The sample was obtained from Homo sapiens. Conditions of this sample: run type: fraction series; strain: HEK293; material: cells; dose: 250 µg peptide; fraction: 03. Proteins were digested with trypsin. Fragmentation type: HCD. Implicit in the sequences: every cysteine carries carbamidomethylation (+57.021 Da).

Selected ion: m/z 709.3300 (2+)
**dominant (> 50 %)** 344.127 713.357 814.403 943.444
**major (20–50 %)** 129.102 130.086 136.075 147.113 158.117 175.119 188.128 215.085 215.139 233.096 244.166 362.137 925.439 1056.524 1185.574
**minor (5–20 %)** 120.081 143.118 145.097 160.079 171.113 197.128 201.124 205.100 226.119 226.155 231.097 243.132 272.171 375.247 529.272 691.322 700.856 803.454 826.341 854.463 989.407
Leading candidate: MTEIQ(deam)TPENTPR
Confidence: 0.99
Modifications: deamidation on Q5
Monoisotopic mass: 1416.6555 Da
Intensity explained: 59%
Protein: Structural maintenance of chromosomes protein 4 (SMC4, Q9NTJ3)
Taxon: Homo sapiens
Order not fixed by the main ion series: M1-T2, P7-T10
Marked peaks:
- y1, 175.119
- a2, 205.100
- b2-18, 215.085
- internal EI-28, 215.139
- internal TE, 231.097
- b2, 233.096
- internal EI, 243.132
- y2, 272.171
- b3-18, 344.127
- b3, 362.137
- y6, 713.357
- y7, 814.403
- y8-18, 925.439
- y8, 943.444
- y9, 1056.524
- y10, 1185.574